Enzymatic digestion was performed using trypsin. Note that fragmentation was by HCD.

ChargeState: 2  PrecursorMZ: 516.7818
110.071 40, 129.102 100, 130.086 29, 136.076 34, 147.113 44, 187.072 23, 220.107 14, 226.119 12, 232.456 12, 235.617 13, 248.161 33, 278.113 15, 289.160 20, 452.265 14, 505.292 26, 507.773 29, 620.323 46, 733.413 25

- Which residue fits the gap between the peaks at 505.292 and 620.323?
  Taking the difference yields 115.031, in agreement with aspartate (D), residue mass 115.027.

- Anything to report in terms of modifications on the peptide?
  No reportable modification.

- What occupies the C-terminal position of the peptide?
  K = lysine.

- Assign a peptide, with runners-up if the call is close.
  EGLIDKETK - very high

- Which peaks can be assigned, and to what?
  129.102 is y1-H2O, 130.086 is y1-NH3, 147.113 is y1, 187.072 is b2, 248.161 is y2, 452.265 is y8++, 505.292 is y4, 507.773 is precursor-H2O++, 620.323 is y5, 733.413 is y6

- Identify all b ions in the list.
  b2.

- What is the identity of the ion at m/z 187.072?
  The identity of the m/z 187.072 peak is b2: the first 2 residues (EG), charge 1+.